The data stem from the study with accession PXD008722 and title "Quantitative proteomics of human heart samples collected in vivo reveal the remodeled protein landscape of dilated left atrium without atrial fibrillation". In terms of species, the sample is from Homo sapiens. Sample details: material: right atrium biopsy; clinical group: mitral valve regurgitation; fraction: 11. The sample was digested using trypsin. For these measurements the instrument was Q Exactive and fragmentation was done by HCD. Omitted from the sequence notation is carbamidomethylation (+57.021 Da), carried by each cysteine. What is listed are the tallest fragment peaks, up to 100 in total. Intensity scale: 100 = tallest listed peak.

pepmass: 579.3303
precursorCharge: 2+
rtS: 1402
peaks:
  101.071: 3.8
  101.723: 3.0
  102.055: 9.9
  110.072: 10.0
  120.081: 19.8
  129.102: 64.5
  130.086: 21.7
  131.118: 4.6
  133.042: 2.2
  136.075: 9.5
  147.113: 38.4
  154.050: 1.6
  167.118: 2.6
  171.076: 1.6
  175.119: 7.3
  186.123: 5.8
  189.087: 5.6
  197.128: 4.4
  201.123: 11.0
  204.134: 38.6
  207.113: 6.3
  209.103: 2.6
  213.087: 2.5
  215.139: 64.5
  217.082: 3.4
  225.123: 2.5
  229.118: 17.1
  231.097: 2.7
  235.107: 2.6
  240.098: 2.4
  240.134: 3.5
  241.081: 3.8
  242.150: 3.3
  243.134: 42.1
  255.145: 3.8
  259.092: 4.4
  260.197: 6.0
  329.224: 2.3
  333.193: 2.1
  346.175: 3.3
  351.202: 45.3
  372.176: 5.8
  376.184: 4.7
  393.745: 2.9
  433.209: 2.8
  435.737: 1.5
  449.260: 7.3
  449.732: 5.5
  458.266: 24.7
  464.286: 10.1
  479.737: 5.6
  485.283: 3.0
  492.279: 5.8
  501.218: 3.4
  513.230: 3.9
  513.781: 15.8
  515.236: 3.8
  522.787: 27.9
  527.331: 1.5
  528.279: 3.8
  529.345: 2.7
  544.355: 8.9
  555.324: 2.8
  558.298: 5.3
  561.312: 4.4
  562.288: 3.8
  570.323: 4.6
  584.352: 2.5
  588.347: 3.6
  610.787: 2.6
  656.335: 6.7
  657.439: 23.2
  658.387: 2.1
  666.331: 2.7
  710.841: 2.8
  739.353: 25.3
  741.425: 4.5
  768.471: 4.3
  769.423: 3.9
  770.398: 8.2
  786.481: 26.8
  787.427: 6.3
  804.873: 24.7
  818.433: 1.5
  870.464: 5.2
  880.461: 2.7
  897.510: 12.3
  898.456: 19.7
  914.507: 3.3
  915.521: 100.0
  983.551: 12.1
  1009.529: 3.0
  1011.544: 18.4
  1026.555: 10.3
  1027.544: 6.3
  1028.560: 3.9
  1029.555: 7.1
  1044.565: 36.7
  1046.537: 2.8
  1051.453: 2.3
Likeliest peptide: LEEELRQLK
How sure: 99%
Elemental formula: C50H88N14O17
Mass error: +0.7 ppm
Intensity explained: 63%
Cleavages seen: 8 of 8
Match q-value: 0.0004
Order taken from the database: none
Fragment assignments:
101.071: imm Q
102.055: imm E
129.102: y1-H2O
130.086: y1-NH3
147.113: y1
215.139: a2
225.123: b2-H2O
231.097: internal-EE-CO
241.081: internal-EE-H2O
242.150: internal-QL
243.134: b2
259.092: internal-EE
260.197: y2
329.224: y5 2+
372.176: b3
393.745: y6 2+
449.260: y7-H2O 2+
449.732: b7 2+
458.266: y7 2+
501.218: b4
513.781: y8-H2O 2+
522.787: y8 2+
527.331: y4-NH3
528.279: internal-EELR
544.355: y4
570.323: prec-H2O 2+
657.439: y5
768.471: y6-H2O
770.398: b6
786.481: y6
870.464: a7
897.510: y7-H2O
898.456: b7
915.521: y7
983.551: a8
1011.544: b8
1026.555: y8-H2O
1027.544: y8-NH3
1044.565: y8